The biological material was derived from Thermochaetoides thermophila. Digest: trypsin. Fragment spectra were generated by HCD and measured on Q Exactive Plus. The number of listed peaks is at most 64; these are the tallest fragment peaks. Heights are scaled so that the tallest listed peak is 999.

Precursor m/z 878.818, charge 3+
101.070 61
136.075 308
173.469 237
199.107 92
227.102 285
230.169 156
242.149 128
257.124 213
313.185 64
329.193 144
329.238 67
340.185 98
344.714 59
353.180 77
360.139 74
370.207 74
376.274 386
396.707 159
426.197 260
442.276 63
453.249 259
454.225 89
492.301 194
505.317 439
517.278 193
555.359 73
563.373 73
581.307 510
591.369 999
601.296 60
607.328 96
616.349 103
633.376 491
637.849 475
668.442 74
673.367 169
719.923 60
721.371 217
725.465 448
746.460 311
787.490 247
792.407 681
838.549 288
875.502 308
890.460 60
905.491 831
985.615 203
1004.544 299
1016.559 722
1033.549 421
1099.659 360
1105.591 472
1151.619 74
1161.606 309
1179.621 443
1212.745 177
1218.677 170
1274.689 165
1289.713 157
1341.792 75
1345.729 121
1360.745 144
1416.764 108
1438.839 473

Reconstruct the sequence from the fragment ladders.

With m/z 878.818 and charge 3+, the precursor has a neutral mass of 2633.432 Da.

y ladder as read from the C-terminus, with water plus a proton (19.018) as the base:
y1 376.274: +357.256 = K(+229.16)
y2 505.317: +129.043 = E
y3 633.376: +128.059 = Q
y4 746.460: +113.084 = L/I
y5 875.502: +129.042 = E
y6 1004.544: +129.042 = E
y7 1105.591: +101.047 = T
y8 1218.677: +113.086 = L/I
y9 1289.713: +71.036 = A
y10 1360.745: +71.032 = A
Mass difference, last y ion to MH+: 1273.69 = a stretch that the mass alone does not identify

We read the b series from the N-terminus, starting from a proton (1.007):
b? 607.328: +606.321 = a stretch that the mass alone does not identify
b? 721.371: +114.043 = N
b? 792.407: +71.036 = A
b? 905.491: +113.084 = L/I
b? 1033.549: +128.058 = Q
b? 1161.606: +128.057 = Q
b? 1274.689: +113.083 = L/I
b? 1345.729: +71.040 = A
b? 1416.764: +71.035 = A

Reading, N- to C-terminus: <gap 606.321>NALQQLAALTEELQEK(+229.16) (unresolved stretches are given as masses). I and L are not distinguished.

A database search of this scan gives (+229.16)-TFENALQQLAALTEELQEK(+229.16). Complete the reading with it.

Gap 606.321 -> (+229.16)-TFE (606.322)
Its calculated mass is 2633.432 Da, and the precursor gives 2633.432.

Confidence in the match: 99%
What each peak is: 101.070 [imm. Q], 230.169 [whole tag], 313.185 [int(ALQ)], 360.139 [int(TEE)], 370.207 [int(LQQ)], 376.274 [y1], 505.317 [y2], 607.328 [b3], 616.349 [y3-NH3], 633.376 [y3], 721.371 [b4], 746.460 [y4], 792.407 [b5], 875.502 [y5], 905.491 [b6], 1004.544 [y6], 1033.549 [b7], 1105.591 [y7], 1161.606 [b8], 1218.677 [y8], 1274.689 [b9], 1289.713 [y9], 1345.729 [b10], 1360.745 [y10], 1416.764 [b11]